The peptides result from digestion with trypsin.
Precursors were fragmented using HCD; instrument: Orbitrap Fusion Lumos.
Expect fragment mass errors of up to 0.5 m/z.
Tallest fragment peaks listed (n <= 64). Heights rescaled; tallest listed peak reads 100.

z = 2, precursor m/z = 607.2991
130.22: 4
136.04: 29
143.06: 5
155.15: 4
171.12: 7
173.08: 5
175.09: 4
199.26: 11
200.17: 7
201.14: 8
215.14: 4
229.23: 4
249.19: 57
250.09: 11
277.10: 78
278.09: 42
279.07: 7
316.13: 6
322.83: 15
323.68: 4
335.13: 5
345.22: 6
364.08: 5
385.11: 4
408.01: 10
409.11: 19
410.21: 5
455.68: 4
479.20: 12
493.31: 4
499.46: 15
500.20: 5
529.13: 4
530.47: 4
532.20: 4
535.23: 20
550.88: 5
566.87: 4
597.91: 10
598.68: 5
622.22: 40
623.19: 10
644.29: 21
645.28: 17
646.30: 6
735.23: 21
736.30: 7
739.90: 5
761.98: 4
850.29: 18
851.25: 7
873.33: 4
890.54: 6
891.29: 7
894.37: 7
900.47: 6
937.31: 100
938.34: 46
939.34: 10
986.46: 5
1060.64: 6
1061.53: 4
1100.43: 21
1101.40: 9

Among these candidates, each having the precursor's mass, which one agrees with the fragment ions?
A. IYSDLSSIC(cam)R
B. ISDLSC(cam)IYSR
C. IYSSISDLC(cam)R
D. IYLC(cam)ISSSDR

A, sequence IYSDLSSIC(cam)R. The number of matched b and y ions is 12 for A, 5 for B, 8 for C and 5 for D.

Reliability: near certain
Assignments: 136.04 -> imm(Y) | 175.09 -> y1+ | 249.19 -> a2+ | 277.10 -> b2+ | 335.13 -> y2+ | 364.08 -> b3+ | 479.20 -> b4+ | 535.23 -> y4+ | 550.88 -> y9++ | 622.22 -> y5+ | 623.19 -> y5+ iso1 | 735.23 -> y6+ | 736.30 -> y6+ iso1 | 850.29 -> y7+ | 851.25 -> y7+ iso1 | 937.31 -> y8+ | 938.34 -> y8+ iso1 | 1100.43 -> y9+ | 1101.40 -> y9+ iso1